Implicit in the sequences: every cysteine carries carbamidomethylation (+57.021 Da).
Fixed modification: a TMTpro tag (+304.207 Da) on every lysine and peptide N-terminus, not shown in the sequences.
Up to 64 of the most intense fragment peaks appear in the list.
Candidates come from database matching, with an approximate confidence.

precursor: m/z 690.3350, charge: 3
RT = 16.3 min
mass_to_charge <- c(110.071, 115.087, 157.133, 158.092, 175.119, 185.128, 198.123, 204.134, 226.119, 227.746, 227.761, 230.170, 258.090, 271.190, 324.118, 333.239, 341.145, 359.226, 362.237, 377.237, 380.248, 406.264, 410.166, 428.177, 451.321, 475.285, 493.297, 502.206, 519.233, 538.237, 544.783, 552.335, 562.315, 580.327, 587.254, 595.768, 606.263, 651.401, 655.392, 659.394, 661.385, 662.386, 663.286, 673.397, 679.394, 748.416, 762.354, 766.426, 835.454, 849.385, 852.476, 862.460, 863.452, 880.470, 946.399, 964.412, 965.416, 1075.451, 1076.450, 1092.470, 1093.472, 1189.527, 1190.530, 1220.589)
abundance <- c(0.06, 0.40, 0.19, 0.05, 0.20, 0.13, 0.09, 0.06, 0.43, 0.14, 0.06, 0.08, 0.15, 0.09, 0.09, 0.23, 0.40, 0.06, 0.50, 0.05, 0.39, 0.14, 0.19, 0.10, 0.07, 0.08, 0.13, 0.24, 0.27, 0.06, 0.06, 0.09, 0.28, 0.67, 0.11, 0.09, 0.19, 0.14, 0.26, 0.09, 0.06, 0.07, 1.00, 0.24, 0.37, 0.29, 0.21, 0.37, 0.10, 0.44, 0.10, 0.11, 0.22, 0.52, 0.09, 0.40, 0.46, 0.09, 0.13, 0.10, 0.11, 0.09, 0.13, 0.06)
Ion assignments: 175.119: y1, 519.233: y4, 606.263: y5, 663.286: y6, 762.354: y7, 849.385: y8, 964.412: y9, 1092.470: y10, 1189.527: y11, 406.264: b1, 493.297: b2, 580.327: b3, 679.394: b4, 766.426: b5, 880.470: b6, 158.092: y1-NH3, 502.206: y4-NH3, 946.399: y9-H2O, 1075.451: y10-NH3, 475.285: b2-H2O, 562.315: b3-H2O, 661.385: b4-H2O, 748.416: b5-H2O, 862.460: b6-H2O, 552.335: a3, 651.401: a4, 852.476: a6, 198.123: internal PQ-CO, 226.119: internal PQ, 258.090: internal PC, 341.145: internal PQD, 428.177: internal PQDS, 965.416: y9 isotope, 1093.472: y10 isotope, 1190.530: y11 isotope
Peptide call: TSSVSNPQDSVGSPCSR
Est. probability: 99%
Theoretical neutral mass: 2067.9816 Da; Protein's organism: Homo sapiens

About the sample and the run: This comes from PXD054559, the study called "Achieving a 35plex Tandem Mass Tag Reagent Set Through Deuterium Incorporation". Species sampled: Homo sapiens. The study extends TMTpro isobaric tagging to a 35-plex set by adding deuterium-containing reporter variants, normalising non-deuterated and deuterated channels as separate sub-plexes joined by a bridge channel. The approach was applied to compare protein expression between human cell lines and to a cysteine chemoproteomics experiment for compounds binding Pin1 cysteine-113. Proteolytic enzyme: trypsin. Dissociation method: HCD.